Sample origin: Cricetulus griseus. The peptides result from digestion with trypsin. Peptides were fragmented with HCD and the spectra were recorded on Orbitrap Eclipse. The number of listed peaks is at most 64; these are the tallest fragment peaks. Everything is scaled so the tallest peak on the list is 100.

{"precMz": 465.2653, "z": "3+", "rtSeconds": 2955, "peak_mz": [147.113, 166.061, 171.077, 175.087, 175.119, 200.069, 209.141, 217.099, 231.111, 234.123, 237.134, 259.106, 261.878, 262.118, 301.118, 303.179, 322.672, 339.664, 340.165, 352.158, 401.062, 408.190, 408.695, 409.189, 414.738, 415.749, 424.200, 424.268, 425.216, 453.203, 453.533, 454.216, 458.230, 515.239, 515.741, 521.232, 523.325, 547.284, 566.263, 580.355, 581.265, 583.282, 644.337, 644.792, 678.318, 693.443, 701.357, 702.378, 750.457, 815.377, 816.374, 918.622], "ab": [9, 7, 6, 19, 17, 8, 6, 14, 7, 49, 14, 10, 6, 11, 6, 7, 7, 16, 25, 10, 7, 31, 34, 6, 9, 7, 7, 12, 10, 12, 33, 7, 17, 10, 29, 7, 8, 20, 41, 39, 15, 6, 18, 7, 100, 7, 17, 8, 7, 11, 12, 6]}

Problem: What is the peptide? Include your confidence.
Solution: RGPLVGIGPSSTPR
How sure: confident

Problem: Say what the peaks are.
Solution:
- y_1+, 175.119
- y_6++, 322.672
- b_9-NH3++, 415.749
- b_4+, 424.268
- y_5+, 547.284
- b_6+, 580.355
- y_6+, 644.337
- b_7+, 693.443
- y_7+, 701.357
- b_8+, 750.457
Probable co-eluting peptide: NFTDVHPDYGAR, 3+, precursor 464.55. Ions: b_2+ 262.118, y_3+ 303.179, y_5+ 581.265, y_6+ 678.318, y_7+ 815.377